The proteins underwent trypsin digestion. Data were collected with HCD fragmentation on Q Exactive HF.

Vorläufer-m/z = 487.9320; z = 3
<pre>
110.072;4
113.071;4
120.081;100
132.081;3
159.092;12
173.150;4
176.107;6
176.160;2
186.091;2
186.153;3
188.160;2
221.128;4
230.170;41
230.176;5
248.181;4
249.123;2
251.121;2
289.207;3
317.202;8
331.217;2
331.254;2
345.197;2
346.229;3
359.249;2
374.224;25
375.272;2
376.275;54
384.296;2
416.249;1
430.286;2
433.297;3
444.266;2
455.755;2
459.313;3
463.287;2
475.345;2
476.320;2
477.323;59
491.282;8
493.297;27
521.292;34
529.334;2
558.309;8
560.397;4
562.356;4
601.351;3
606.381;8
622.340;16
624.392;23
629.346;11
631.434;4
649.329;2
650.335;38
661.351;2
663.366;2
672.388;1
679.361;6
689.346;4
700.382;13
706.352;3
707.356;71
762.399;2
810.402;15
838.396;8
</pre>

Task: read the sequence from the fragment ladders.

A neutral mass of 1460.774 Da follows from the precursor at m/z 487.9320 with charge 3+.

Reading the y ions from the C-terminus, with water plus a proton (19.018) as the start:
y1 376.275: +357.257 = K(+229.16)
y2 477.323: +101.048 = T
y3 624.392: +147.069 = F
From the last y ion to the intact peptide (MH+): 837.39 = an open gap

For the b series, read from the N-terminus and start from a proton (1.007):
b1 317.202: +316.195 = S with the terminal +229.16
b2 374.224: +57.022 = G
b3 521.292: +147.068 = F
b4 650.335: +129.043 = E
b5 707.356: +57.021 = G
b6 838.396: +131.040 = M
Mass difference, last b ion to MH+ minus H2O: 605.37 = an open gap

Spectrum assigned to (+229.16)-SGFEGMFTK(+229.16) (calc. 1460.774 Da).

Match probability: 99%
What each peak is:
  120.081 imm. F
  707.356 b5
  477.323 y2
  376.275 y1
  230.170 tag ion
  650.335 b4
  521.292 b3
  493.297 a3
  374.224 b2
  624.392 y3
  622.340 a4
  810.402 a6
  317.202 b1
  838.396 b6
  606.381 y3-H2O
  679.361 a5
  689.346 b5-H2O
  221.128 internal FT-CO
  459.313 y2-H2O
  346.229 a2
  289.207 a1
  249.123 internal FT
  359.249 y1-NH3